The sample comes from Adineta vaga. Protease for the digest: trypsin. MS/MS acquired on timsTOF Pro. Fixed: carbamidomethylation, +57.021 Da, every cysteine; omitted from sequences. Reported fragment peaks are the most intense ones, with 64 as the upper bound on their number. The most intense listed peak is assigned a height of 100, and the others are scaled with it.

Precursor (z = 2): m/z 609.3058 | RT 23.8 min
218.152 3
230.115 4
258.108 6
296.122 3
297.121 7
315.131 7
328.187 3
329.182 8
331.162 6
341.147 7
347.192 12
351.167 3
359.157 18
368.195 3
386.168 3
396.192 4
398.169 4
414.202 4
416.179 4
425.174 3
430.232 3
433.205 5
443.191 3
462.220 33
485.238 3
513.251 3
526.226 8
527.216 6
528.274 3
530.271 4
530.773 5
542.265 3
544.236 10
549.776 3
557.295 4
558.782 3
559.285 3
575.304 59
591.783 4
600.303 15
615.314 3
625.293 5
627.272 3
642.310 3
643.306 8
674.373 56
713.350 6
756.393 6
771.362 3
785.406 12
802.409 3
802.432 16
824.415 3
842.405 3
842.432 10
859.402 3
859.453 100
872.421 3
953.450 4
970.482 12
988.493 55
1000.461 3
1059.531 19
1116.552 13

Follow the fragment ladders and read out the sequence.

Precursor record: m/z 609.3058 | charge 2+ | neutral mass 1216.597 Da.

The y series goes from the C-terminus, and its starting value is water plus a proton (19.018):
y2 218.152: +199.134 = a gap (could be A + K, in either order)
y3 347.192: +129.040 = E
y4 462.220: +115.028 = D
y5 575.304: +113.084 = L/I
y6 674.373: +99.069 = V
y7 802.432: +128.059 = Q
y8 859.453: +57.021 = G
y9 988.493: +129.040 = E
y10 1059.531: +71.038 = A
y11 1116.552: +57.021 = G
Intact peptide (MH+) less the final y ion: 101.05 = T

The b ions, taken from the N-terminus, build up from a proton (1.007):
b(n) 230.115: +229.108 = a gap (could be Q + T, in either order)
b(n) 359.157: +129.042 = E
b(n) 416.179: +57.022 = G
b(n) 544.236: +128.057 = Q
b(n) 643.306: +99.070 = V
b(n) 756.393: +113.087 = L/I
b(n) 1000.461: +244.068 = a gap (could be D + E, in either order)
Remainder from the last b ion to MH+ minus water: 199.13 = a gap (could be A + K, in either order)

What the steps support is TGAEGQVLDE[199.134]; they leave the rest open. Leu and Ile weigh the same, so both are written L.

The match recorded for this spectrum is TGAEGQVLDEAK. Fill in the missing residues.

199.134 Da is AK, whose residues add up to 199.132.
Calculated mass 1216.594 Da; observed 1216.597 Da.

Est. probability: 99%
Peak annotations: 859.453 y8+, 575.304 y5+, 674.373 y6+, 988.493 y9+, 462.220 y4+, 1059.531 y10+, 359.157 b4+, 802.432 y7+, 600.303 precursor-H2O++, 1116.552 y11+, 347.192 y3+, 785.406 y7-NH3+, 970.482 y9-H2O+, 544.236 b6+, 842.432 y8-NH3+, 329.182 y3-H2O+, 643.306 b7+, 526.226 b6-H2O+, 341.147 b4-H2O+, 297.121 int. EGQ-H2O, 315.131 int. EGQ, 756.393 b8+, 331.162 a4+, 527.216 b6-NH3+, 258.108 int. GAE, 625.293 b7-H2O+, 530.773 y10++ isotope, 530.271 y10++, 416.179 b5+, 414.202 int. EGQV, 557.295 y5-H2O+, 398.169 b5-H2O+, 230.115 b3+, 386.168 int. AEGQ, 549.776 y11-H2O++, 615.314 a7+, 559.285 y11++ isotope, 430.232 y8++, 218.152 y2+, 328.187 int. VLD, 1000.461 b10+, 558.782 y11++